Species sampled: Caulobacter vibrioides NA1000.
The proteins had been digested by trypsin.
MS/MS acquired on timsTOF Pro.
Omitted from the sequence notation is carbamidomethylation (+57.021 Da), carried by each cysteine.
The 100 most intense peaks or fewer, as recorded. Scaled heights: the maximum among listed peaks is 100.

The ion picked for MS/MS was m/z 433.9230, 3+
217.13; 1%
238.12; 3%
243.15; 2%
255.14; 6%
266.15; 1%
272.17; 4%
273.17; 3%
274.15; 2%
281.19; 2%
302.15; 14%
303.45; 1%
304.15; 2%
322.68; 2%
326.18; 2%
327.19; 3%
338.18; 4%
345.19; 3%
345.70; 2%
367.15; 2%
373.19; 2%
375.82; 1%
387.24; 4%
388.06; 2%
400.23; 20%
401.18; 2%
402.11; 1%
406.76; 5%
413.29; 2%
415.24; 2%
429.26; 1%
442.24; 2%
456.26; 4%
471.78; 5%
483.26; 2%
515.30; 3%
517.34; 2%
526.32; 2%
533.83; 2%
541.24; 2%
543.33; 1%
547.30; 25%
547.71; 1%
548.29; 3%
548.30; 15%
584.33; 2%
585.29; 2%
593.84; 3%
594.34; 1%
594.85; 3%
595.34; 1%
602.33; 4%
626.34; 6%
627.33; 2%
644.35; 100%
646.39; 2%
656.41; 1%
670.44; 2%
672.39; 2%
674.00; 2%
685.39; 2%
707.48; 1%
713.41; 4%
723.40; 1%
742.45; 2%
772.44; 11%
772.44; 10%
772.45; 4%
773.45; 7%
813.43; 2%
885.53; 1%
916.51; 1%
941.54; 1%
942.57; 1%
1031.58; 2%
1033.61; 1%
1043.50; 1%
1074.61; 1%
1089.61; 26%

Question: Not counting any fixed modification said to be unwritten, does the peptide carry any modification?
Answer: None.

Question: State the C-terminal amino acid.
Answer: R, that is, arginine.

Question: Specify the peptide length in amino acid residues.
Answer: Residue count: 12.

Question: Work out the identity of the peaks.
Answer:
y2 272.17
y4 400.23
y5 547.30
y5^2+ 274.15
y6 644.35
y6^2+ 322.68
y7 772.44
y8 885.53
y9 942.57
y9^2+ 471.78
y10 1089.61
y11^2+ 593.84
b4 415.24
b6 656.41
y2-17 255.14
y3-17 326.18
y6-17 627.33
int PFG 302.15
int PFGA 373.19
int PFGLK 543.33
y5 isotope 548.30
y7 isotope 773.45

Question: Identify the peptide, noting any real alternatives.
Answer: LPFGLKPFGAPR
Confidence: 0.99
Lower-ranked matches: n/a

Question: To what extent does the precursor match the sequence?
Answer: Theory gives m/z 433.9239; the error is then -2.1 ppm.

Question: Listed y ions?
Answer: y2, y4, y5, y6, y7, y8, y9, y10 and y11.